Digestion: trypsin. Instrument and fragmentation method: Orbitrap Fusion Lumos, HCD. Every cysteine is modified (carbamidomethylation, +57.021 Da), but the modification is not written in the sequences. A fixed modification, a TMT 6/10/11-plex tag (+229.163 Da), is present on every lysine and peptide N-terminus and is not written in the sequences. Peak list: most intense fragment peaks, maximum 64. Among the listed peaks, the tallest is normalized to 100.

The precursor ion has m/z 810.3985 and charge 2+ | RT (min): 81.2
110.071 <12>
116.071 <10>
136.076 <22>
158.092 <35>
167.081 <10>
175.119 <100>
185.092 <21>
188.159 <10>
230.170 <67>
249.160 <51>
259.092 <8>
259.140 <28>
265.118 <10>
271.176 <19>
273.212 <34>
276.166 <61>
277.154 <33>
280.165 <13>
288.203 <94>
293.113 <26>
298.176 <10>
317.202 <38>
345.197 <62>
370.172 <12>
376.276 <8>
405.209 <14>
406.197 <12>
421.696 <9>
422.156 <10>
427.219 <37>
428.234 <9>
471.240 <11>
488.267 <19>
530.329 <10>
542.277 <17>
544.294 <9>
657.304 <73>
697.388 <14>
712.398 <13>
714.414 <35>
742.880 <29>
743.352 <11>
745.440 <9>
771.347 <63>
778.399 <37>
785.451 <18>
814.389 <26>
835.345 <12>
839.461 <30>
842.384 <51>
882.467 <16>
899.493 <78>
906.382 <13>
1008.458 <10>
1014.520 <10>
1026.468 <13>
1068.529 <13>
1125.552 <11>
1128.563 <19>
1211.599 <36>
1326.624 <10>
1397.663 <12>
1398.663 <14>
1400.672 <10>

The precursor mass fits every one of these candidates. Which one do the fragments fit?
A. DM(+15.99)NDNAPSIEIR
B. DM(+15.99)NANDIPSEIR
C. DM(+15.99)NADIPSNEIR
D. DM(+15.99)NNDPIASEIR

A: DM(+15.99)NDNAPSIEIR. Matches (b and y ions) = 11 for A, 7 for B, 5 for C and 7 for D.

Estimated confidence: firm
Fragment ions: 175.12 y1, 288.20 y2, 530.33 y4, 714.41 y6, 785.45 y7, 899.49 y8, 1014.52 y9, 1128.56 y10, 345.20 b1, 835.35 b5, 906.38 b6, 158.09 y1-NH3, 271.18 y2-NH3, 697.39 y6-NH3, 882.47 y8-NH3, 1211.60 y11-CH4SO, 428.23 b2-CH4SO, 542.28 b3-CH4SO, 657.30 b4-CH4SO, 771.35 b5-CH4SO, 842.38 b6-CH4SO, 1026.47 b8-CH4SO, 317.20 a1, 778.40 parent-CH4SO++, 280.17 internal PSI-H2O, 298.18 internal PSI, 370.17 internal NAPS, 427.22 internal PSIE, 230.17 cleaved tag